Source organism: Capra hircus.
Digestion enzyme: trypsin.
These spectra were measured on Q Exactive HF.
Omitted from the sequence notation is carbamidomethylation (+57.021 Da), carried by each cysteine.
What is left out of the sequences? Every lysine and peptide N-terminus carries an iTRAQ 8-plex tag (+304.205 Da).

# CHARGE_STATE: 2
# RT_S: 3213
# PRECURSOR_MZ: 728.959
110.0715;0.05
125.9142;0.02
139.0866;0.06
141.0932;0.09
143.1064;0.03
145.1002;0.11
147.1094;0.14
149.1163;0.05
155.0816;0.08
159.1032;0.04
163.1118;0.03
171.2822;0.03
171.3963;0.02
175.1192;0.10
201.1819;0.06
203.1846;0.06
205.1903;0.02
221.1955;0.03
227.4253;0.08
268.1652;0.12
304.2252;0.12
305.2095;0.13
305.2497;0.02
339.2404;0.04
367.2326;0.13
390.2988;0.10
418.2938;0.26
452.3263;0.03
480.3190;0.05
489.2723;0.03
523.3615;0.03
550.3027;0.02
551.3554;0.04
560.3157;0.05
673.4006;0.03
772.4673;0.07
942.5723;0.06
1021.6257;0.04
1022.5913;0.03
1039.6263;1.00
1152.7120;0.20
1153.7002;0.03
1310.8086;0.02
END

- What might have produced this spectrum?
  IPGIVIAASGVR
Certainty: high, 99%

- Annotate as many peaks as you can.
  y(1) +R (175.12) | y(6) (560.32) | y(7) +I (673.40) | y(8) +V (772.47) | y(10) +GI (942.57) | y(11) +P (1039.63) | b(1) +I (418.29) | y(11)-NH3 (1022.59) | a(1) (390.30) | int PG (155.08) | int PGI (268.17) | int PGIV (367.23) | int PGIVI (480.32) | int PGIVIA (551.36)

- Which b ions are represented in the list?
  b1.

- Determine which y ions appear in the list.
  y1, y6, y7, y8, y10 and y11.

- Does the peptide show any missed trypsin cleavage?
  None present.